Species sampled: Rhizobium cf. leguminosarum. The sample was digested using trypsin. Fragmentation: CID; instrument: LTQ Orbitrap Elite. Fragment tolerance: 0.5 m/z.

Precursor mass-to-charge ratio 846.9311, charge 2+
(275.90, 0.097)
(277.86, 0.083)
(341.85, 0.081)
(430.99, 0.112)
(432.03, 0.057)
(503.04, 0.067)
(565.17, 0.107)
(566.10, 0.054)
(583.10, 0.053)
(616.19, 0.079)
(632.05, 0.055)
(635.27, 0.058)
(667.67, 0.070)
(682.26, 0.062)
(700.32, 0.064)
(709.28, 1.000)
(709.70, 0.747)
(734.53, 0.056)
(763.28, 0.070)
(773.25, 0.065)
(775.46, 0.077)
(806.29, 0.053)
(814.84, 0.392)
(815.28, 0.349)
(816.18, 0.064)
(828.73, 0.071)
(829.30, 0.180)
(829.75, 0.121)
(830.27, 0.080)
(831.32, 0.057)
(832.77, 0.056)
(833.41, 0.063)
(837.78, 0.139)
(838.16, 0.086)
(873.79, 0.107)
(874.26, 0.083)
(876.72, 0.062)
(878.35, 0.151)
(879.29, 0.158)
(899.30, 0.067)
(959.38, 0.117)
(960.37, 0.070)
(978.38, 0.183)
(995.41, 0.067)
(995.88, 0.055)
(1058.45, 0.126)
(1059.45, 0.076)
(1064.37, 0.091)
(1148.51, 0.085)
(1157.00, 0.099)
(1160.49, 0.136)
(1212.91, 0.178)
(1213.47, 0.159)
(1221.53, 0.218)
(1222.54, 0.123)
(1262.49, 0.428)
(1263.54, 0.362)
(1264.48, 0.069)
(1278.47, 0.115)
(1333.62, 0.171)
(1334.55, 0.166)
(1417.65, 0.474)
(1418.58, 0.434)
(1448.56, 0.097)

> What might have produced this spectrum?
FQPVYVEDVAEAVAR
Confidence: secure, 99%

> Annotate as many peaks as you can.
y6 at 616.19, y9 at 959.38, y10 at 1058.45, y11 at 1221.53, y13 at 1417.65, y13^2 at 709.28, y14^2 at 773.25, b5 at 635.27, b8 at 978.38, b10 at 1148.51, y13-H2O^2 at 700.32, p-H2O^2 at 837.78, y11 isotope at 1222.54, y13 isotope at 1418.58

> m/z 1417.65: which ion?
m/z 1417.65 corresponds to y13, i.e. the last 13 residues (PVYVEDVAEAVAR), charge 1+.